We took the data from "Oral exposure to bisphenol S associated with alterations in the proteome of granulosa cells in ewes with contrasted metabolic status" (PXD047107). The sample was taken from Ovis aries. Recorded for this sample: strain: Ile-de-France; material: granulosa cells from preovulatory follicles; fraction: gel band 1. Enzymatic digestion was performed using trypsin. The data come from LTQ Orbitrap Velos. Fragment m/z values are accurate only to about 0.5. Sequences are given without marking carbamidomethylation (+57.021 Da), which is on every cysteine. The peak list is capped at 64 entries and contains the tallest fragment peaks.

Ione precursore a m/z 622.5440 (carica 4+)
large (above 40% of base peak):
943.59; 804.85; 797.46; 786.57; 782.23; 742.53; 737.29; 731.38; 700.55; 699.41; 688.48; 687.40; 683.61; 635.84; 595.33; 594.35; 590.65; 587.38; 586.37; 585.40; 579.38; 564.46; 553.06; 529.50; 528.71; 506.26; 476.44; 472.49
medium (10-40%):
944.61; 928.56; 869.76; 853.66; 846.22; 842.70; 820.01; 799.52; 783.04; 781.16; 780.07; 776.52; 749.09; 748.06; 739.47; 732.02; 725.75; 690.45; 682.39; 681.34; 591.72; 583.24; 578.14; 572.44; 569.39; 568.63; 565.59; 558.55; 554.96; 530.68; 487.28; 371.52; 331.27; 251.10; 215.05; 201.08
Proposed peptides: {"M[Oxidation]M[Oxidation]EEIMKYETLISNHESTIR": "more likely than not", "M[Oxidation]MEEIM[Oxidation]KYETLISNHESTIR": "less likely", "MM[Oxidation]EEIM[Oxidation]KYETLISNHESTIR": "less likely"}
Same sequence; the site is what is uncertain.
Observed mass: 2486.147 Da
Annotation for the leading candidate:
y(4) 476.44
y(6) 742.53
y(8) 943.59
y(10) 2+ 585.40
y(12) 2+ 700.55
y(13) 2+ 782.23
y(14) 2+ 846.22
b(6) 797.46
y(14)-H2O 3+ 558.55
y(8) isotope 944.61